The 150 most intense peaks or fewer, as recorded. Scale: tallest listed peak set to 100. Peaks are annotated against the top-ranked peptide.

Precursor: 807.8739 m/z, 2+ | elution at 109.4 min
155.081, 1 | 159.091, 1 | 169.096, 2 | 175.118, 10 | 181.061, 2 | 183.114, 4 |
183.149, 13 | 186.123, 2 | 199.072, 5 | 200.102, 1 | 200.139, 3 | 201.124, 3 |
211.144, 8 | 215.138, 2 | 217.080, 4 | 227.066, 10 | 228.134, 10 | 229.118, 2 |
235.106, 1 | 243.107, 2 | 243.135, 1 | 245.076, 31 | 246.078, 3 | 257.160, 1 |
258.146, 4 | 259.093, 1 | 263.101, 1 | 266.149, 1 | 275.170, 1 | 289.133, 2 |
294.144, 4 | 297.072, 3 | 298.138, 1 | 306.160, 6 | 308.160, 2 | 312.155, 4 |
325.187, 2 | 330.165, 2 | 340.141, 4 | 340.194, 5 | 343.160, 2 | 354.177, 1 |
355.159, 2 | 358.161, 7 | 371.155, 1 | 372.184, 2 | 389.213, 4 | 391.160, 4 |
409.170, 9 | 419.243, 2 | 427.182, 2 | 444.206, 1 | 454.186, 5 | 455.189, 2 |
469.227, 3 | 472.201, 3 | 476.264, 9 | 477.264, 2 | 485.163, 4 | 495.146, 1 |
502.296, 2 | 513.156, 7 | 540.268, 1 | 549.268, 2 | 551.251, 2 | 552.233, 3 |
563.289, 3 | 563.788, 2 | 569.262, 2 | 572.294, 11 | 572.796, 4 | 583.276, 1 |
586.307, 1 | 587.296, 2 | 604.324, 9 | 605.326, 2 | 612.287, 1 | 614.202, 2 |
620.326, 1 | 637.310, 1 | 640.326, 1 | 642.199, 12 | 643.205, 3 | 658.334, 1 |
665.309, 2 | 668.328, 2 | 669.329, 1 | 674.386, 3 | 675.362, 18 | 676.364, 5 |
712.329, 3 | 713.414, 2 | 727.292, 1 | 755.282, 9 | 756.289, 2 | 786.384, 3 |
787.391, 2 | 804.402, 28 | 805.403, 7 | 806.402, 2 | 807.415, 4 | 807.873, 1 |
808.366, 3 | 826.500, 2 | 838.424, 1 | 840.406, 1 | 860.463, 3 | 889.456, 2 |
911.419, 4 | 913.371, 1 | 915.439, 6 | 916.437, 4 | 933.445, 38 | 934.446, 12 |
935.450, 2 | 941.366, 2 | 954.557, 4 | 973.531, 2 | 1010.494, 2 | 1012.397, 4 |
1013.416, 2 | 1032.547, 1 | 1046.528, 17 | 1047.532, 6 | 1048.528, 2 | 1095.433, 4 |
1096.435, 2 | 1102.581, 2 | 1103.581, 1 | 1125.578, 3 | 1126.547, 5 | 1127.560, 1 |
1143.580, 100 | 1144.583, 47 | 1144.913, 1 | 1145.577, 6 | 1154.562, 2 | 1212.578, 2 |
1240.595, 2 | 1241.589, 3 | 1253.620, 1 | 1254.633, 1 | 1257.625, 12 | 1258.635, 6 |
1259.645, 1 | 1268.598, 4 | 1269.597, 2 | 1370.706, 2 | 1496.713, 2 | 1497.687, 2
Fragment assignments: 275.170: y2, 389.213: y3, 502.296: y4, 674.386: y6, 860.463: y7, 1102.581: y9, 620.326: y10^2, 513.156: b4, 642.199: b5, 755.282: b6, 941.366: b7, 1012.397: b8, 257.160: y2-H2O, 258.146: y2-NH3, 372.184: y3-NH3, 495.146: b4-H2O, 1095.433: b9-H2O, 485.163: a4, 614.202: a5, 727.292: a6, 913.371: a7, 807.873: parent^2, 159.091: W immonium, 643.205: b5+i, 756.289: b6+i, 1096.435: b9-H2O+i, 1103.581: y9+i
Assignment: C[Pyro-carbamidomethyl]MTHELWATLNQK (prob. 0.35)
Neutral mass: 1613.733 Da

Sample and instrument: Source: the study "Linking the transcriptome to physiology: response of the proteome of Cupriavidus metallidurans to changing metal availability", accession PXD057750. Organism(s): Cupriavidus metallidurans CH34. Cleaved with trypsin. MS/MS on Orbitrap Exploris 480, fragmentation by HCD.